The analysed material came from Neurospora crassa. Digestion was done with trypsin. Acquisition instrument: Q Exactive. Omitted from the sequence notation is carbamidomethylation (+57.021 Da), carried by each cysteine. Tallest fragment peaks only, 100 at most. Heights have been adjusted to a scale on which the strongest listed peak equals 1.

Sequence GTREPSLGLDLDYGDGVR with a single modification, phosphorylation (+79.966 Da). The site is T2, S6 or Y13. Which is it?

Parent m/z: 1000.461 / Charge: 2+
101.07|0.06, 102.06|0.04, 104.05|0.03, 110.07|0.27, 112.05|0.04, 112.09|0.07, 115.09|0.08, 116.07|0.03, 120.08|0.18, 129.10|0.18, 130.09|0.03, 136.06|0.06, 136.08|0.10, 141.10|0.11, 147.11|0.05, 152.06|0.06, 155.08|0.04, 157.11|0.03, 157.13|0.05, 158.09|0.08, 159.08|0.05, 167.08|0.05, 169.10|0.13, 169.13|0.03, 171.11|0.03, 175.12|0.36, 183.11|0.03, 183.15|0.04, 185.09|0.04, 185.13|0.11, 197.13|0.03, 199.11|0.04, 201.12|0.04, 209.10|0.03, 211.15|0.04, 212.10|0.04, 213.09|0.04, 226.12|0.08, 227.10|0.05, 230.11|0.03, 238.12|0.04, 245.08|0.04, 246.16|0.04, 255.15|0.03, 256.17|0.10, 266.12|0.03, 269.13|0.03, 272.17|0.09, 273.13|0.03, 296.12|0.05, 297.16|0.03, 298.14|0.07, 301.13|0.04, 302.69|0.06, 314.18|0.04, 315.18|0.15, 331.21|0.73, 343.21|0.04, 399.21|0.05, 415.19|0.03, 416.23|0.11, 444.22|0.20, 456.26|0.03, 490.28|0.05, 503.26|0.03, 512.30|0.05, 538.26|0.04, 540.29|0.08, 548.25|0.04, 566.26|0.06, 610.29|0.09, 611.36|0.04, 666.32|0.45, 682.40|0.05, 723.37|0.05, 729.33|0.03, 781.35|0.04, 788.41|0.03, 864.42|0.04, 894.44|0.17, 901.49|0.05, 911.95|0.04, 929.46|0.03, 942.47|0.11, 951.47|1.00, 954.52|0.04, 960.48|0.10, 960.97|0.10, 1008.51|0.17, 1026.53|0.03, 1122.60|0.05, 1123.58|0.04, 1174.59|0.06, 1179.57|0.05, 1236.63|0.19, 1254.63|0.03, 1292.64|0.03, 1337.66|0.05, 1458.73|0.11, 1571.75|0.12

S6 is the site: GTREPS(+79.97)LGLDLDYGDGVR. b2 at 159.08, b3 at 315.18 and b4 at 444.22 can be matched with the modification on S6, but not with it on T2. Modification at S6 explains y6 at 666.32, y8 at 894.44 and y11 at 1179.57; modification at Y13 does not.

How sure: confident, 99%
Identified fragments:
* 102.06 = Imm-E
* 112.09 = Imm-R-NH3
* 136.08 = Imm-Y
* 157.11 = y1-H2O
* 158.09 = y1-NH3
* 159.08 = b2
* 171.11 = int LG
* 175.12 = y1
* 199.11 = int EP-CO
* 227.10 = int EP
* 314.18 = y3-NH3
* 315.18 = b3
* 331.21 = y3
* 416.23 = a4
* 444.22 = b4
* 503.26 = y5
* 548.25 = int PS(+79.97)LGL
* 610.29 = b11 2+
* 666.32 = y6
* 723.37 = b7-H3PO4
* 781.35 = y7
* 864.42 = b17-H3PO4 2+
* 894.44 = y8
* 951.47 = p-H3PO4 2+
* 1008.51 = b10-H3PO4
* 1179.57 = y11
* 1236.63 = b12-H3PO4
* 1292.64 = y12
* 1458.73 = y14-H3PO4
* 1571.75 = b15-H3PO4